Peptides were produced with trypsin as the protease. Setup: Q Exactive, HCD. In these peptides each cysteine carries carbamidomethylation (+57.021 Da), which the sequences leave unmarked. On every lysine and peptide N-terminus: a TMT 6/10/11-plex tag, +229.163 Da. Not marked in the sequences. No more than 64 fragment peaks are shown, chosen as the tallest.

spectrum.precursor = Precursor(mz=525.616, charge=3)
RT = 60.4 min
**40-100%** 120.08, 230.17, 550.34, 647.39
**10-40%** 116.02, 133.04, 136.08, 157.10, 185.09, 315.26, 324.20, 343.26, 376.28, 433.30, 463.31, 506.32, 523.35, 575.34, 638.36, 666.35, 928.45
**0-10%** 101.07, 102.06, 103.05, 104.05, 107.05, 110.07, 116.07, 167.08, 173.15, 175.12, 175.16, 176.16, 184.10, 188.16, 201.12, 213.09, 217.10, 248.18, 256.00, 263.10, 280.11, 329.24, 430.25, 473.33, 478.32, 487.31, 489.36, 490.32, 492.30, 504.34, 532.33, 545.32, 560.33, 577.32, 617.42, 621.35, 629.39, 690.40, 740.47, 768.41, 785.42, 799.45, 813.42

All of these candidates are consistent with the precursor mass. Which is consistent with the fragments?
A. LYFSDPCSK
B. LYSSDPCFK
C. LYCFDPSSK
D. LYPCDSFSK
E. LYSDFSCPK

Best fit: C
Matched b and y ion counts: 4 for A, 4 for B, 10 for C, 4 for D and 4 for E.

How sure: 99%
Assignments:
* 376.28 = y1 +K
* 463.31 = y2 +S
* 550.34 = y3 +S
* 647.39 = y4 +P
* 324.20 = y4²⁺
* 343.26 = b1 +L
* 506.32 = b2 +Y
* 666.35 = b3 +C
* 813.42 = b4 +F
* 928.45 = b5 +D
* 532.33 = y3-H2O
* 629.39 = y4-H2O
* 315.26 = a1
* 478.32 = a2
* 638.36 = a3
* 785.42 = a4
* 157.10 = internal-PS-CO
* 167.08 = internal-PS-H2O
* 185.09 = internal-PS
* 213.09 = internal-DP
* 263.10 = internal-FD
* 120.08 = F immonium
* 133.04 = C(cam) immonium
* 136.08 = Y immonium
* 230.17 = cleaved tag